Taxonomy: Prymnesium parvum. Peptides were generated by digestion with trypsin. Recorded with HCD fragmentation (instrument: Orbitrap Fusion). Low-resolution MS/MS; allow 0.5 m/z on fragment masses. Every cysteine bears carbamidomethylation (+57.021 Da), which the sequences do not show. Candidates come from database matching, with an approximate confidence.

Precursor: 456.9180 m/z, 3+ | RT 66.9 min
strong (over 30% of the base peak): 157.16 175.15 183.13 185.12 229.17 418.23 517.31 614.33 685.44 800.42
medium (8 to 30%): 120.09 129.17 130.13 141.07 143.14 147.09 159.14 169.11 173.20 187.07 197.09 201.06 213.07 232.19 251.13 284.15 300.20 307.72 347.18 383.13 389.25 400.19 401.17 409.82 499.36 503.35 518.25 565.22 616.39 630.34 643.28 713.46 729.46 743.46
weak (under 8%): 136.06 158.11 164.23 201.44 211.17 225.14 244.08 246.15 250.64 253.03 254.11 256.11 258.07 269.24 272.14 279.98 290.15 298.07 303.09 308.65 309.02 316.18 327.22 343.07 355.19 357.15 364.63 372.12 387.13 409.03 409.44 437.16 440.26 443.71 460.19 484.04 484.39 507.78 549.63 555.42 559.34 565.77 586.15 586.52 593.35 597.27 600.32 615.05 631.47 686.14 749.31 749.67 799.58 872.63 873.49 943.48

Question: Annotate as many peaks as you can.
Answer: 175.15 -> y1 | 290.15 -> y2 | 389.25 -> y3 | 517.31 -> y4 | 630.34 -> y5 | 743.46 -> y6 | 872.63 -> y7 | 943.48 -> y8 | 507.78 -> y9²⁺ | 565.22 -> y10²⁺ | 614.33 -> y11²⁺ | 409.82 -> y11³⁺ | 143.14 -> b2 | 355.19 -> b4 | 157.16 -> y1-H2O | 272.14 -> y2-H2O | 518.25 -> y4+i | 631.47 -> y5+i

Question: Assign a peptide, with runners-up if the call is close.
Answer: AAPDAAEILKVDR (99%)